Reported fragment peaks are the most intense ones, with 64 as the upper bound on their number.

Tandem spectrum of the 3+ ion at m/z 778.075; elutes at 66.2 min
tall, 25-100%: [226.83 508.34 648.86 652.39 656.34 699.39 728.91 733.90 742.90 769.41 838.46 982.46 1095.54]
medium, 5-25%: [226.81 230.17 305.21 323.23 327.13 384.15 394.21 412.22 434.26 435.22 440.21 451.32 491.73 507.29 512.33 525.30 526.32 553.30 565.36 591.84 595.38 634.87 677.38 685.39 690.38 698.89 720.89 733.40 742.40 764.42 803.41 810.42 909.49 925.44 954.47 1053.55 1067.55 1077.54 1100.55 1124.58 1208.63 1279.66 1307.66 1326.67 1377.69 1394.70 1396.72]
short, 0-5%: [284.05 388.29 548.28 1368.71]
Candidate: (+304.21)-GYMPGN(+0.98)GLIAGSAGEGSGK(+304.21) (98%)
Formula: C88[13C]14H164N22[15N]4O33S; Calculated mass: 2331.2026 Da; Share of listed intensity explained: 41%; Observed mass: 2331.203 Da; Residues whose order the peaks leave open: G1-Y2, P4-G5, G11-S12, G14-E15
Assigned peaks:
451.32	y1 +K(+304.21)
508.34	y2 +G
595.38	y3 +S
652.39	y4 +G
838.46	y6 +GE
909.49	y7 +A
1053.55	y9 +GS
1124.58	y10 +A
525.30	b2 +(+304.21)-GY
656.34	b3 +M
810.42	b5 +PG
925.44	b6 +N(+0.98)
982.46	b7 +G
1095.54	b8 +L
1208.63	b9 +I
1279.66	b10 +A
764.42	y5-NH3
507.29	b2-H2O
1077.54	b8-H2O
954.47	a7
1067.55	a8
327.13	int(PGN(+0.98)G)
440.21	int(PGN(+0.98)GL)
553.30	int(PGN(+0.98)GLI)
305.21	cleaved tag

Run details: The protein sample was treated with trypsin for digestion. Data were collected on Orbitrap Fusion Lumos.